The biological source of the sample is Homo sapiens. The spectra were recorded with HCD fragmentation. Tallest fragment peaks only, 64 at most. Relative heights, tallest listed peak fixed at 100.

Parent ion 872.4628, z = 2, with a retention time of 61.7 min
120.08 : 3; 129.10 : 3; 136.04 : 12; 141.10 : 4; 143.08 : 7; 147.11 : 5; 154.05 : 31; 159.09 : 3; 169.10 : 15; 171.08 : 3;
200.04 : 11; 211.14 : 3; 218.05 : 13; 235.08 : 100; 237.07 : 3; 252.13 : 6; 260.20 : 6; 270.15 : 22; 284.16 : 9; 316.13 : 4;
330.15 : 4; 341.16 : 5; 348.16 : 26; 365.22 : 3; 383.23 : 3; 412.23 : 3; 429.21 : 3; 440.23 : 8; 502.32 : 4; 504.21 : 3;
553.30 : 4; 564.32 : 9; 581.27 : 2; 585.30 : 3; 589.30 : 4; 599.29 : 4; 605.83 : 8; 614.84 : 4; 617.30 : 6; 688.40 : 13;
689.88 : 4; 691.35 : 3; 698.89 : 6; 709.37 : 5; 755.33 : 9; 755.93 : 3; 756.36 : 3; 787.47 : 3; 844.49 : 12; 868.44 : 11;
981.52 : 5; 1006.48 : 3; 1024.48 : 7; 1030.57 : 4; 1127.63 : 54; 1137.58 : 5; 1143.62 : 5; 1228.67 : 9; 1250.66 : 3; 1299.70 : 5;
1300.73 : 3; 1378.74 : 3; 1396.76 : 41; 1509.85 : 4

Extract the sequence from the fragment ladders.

The 2+ precursor at m/z 872.4628 corresponds to a neutral mass of 1742.911 Da.

Reading the y ions from the C-terminus, with water plus a proton (19.018) as the start:
y1 147.11: +128.09 = K
y2 260.20: +113.09 = L/I
y4 502.32: +242.12 = possibly E + L/I, or K + N, or N + Q
y5 688.40: +186.08 = W
y6 787.47: +99.07 = V
y7 844.49: +57.02 = G
y8 1030.57: +186.08 = W
y9 1127.63: +97.06 = P
y10 1228.67: +101.04 = T
y11 1299.70: +71.03 = A
y12 1396.76: +97.06 = P
y13 1509.85: +113.09 = L/I
Intact peptide (MH+) less the final y ion: 234.07 = possibly M(+15.99) + S

Here is the b series, read from the N-terminus and starting from a proton (1.007):
b2 235.08: +234.07 = possibly M(+15.99) + S
b3 348.16: +113.08 = L/I
b ion 617.30: +269.14 = a gap, left open

Sequence with mass gaps: <gap 234.07>LPATPWGVW<gap 242.12>LK. Mass does not tell L from I, so L stands for either.

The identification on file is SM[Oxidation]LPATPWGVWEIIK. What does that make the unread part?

234.07 Da is SM[Oxidation], whose residues add up to 234.067.
242.12 Da is EI, whose residues add up to 242.127.
Whole peptide: calculated 1742.907 Da, measured 1742.911.

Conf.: 99%
Peak assignments: y1-H2O at 129.10, internal PA-CO at 141.10, y1 at 147.11, imm. W at 159.09, internal PA at 169.10, b2-CH4SO at 171.08, internal LP at 211.14, b2 at 235.08, internal PAT-H2O at 252.13, y2 at 260.20, internal PAT at 270.15, internal WE at 316.13, b3-H2O at 330.15, internal PWG at 341.16, b3 at 348.16, internal LPAT at 383.23, internal WEI at 429.21, internal PWGV at 440.23, y4 at 502.32, b6-CH4SO at 553.30, y9(2+) at 564.32, a6 at 589.30, b6-H2O at 599.29, y10-H2O(2+) at 605.83, y10(2+) at 614.84, b6 at 617.30, y5 at 688.40, y12-H2O(2+) at 689.88, y12(2+) at 698.89, y6 at 787.47, y7 at 844.49, y8 at 1030.57, y9 at 1127.63, y10 at 1228.67, y11 at 1299.70, y12-H2O at 1378.74, y12 at 1396.76, y13 at 1509.85